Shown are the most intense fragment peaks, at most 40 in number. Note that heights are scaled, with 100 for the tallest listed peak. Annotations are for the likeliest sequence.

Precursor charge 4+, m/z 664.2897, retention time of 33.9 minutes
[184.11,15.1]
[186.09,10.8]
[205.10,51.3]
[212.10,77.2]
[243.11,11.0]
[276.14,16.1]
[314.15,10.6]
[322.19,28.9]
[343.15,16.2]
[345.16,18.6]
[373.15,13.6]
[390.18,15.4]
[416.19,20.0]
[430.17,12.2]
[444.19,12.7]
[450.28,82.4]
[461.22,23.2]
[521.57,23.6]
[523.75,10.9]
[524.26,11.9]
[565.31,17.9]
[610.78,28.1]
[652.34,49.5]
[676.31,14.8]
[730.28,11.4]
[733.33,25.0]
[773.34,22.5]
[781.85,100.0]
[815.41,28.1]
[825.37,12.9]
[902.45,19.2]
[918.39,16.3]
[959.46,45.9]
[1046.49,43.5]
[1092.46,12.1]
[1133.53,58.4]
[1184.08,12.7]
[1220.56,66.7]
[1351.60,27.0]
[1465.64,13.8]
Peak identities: 450.28 [y3 +FRK]; 565.31 [y4 +D]; 652.34 [y5 +S]; 815.41 [y6 +Y]; 902.45 [y7 +S]; 959.46 [y8 +G]; 1046.49 [y9 +S]; 523.75 [y9^2]; 1133.53 [y10 +S]; 1220.56 [y11 +S]; 610.78 [y11^2]; 1351.60 [y12 +M]; 676.31 [y12^2]; 1465.64 [y13 +N]; 733.33 [y13^2]; 781.85 [y14^2 +P]; 521.57 [y14^3]; 825.37 [y15^2 +S]; 205.10 [b2 +FG]; 276.14 [b3 +A]; 390.18 [b4 +N]; 461.22 [b5 +A]; 773.34 [y14-NH3^2]; 373.15 [b4-NH3]; 444.19 [b5-NH3]; 730.28 [b8-NH3]; 184.11 [PN-CO internal]; 186.09 [AN internal]; 212.10 [PN internal]; 243.11 [GAN internal]; 314.15 [GANA internal]; 343.15 [PNM internal]; 430.17 [SPNM internal]
Possible identities:
1) FGANANGN(deam)GNSSPNMSSSGSYSDFRK, probability 50%
2) FGANAN(deam)GNGNSSPNMSSSGSYSDFRK, probability 40%
Source protein: PH domain-containing protein DDB_G0275795 (DDB_G0275795, Q1ZXL0)
Neutral mass: 2653.130 Da

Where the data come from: The sample under study is from Dictyostelium discoideum. Peptides were generated by digestion with trypsin. These are HCD spectra acquired on Q Exactive.